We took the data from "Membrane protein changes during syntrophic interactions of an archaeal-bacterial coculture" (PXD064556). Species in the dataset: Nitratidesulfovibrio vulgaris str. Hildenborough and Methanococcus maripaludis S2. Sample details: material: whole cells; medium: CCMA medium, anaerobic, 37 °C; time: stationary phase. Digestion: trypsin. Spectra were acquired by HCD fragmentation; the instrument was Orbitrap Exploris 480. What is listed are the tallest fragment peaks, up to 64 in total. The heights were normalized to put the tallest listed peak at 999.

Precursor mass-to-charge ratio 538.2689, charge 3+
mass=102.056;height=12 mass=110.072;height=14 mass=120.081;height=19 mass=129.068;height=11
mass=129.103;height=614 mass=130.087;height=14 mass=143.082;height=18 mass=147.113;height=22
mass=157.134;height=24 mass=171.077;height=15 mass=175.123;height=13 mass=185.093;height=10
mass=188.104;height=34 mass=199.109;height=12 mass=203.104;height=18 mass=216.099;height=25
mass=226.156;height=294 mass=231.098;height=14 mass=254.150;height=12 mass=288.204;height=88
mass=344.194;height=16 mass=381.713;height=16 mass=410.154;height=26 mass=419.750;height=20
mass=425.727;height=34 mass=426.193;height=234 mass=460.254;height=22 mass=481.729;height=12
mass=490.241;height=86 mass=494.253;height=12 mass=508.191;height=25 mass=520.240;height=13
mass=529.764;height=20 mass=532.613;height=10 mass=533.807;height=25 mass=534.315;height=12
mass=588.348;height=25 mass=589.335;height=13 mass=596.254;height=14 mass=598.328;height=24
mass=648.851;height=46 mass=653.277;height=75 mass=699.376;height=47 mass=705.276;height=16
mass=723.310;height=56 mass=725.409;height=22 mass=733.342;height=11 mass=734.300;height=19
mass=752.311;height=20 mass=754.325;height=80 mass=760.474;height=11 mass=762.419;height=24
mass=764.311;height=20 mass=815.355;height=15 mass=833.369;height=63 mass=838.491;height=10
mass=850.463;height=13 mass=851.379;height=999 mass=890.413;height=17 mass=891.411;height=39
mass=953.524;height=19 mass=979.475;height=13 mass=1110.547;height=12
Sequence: TSEKEFEPFNKEK, tentative, 60%; or another sequence or form, tentative, 40%
Precursor neutral mass: 1611.785 Da
Ions assigned: Imm-E (102.056), Imm-F (120.081), y1-H2O (129.103), y1-NH3 (130.087), y1 (147.113), b2-H2O (171.077), y6++ (381.713), b7++ (426.193), y6 (762.419), b7-H2O (833.369), b7 (851.379)
Looks chimeric with: NTTTEIDLHKGDLR (3+), giving b2 (216.099), y2 (288.204), y4 (460.254), y5 (588.348), y6 (725.409), y7 (838.491), y8 (953.524)